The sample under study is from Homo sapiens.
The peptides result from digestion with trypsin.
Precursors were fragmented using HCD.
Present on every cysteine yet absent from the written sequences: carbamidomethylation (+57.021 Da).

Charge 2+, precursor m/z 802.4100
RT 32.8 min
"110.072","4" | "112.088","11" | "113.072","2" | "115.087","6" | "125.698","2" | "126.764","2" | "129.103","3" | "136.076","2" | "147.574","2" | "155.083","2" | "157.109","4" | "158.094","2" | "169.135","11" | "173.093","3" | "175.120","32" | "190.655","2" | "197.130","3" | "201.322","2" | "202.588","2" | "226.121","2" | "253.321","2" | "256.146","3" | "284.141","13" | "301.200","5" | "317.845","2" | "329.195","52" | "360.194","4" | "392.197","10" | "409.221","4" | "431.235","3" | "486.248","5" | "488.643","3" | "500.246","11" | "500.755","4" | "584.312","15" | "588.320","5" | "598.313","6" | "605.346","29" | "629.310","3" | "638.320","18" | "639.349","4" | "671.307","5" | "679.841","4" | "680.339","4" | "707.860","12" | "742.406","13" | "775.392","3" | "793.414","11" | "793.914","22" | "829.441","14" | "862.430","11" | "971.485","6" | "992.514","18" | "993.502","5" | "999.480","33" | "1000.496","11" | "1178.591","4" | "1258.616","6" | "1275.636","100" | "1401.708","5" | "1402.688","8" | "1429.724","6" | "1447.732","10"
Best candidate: ATRPWYSHPVYAR
Chance of being right: 0.99
Runners-up: none
Elemental formula: C75H106N22O18
Backbone bonds with an ion: 10 of 12
Source protein: Gem-associated protein 8 (GEMIN8, Q9NWZ8)
Location: 11-23
Fragment assignments:
y1 +R: 175.12
y3 +YA: 409.22
y5 +PV: 605.35
y6 +H: 742.41
y7 +S: 829.44
y8 +Y: 992.51
y9 +W: 1178.59
y10 +P: 1275.64
y10(2+): 638.32
b2 +AT: 173.09
b3 +R: 329.20
b6 +PWY: 775.39
b7 +S: 862.43
b8 +H: 999.48
b8(2+): 500.25
b10(2+) +PV: 598.31
b11(2+) +Y: 679.84
b12 +A: 1429.72
y1-H2O: 157.11
y1-NH3: 158.09
y3-NH3: 392.20
y5-NH3: 588.32
y10-NH3: 1258.62
y10-H2O(2+): 629.31
y11-NH3(2+): 707.86
b2-H2O: 155.08
a3: 301.20
a8: 971.49
a12: 1401.71
precursor-H2O(2+): 793.41
precursor-NH3(2+): 793.91
PV-CO internal: 169.14
PV internal: 197.13
PW-CO internal: 256.15
PW internal: 284.14
PVY internal: 360.19
PVYA internal: 431.24
immonium H: 110.07
immonium R-NH3: 112.09
immonium Y: 136.08
b11(2+) isotope: 680.34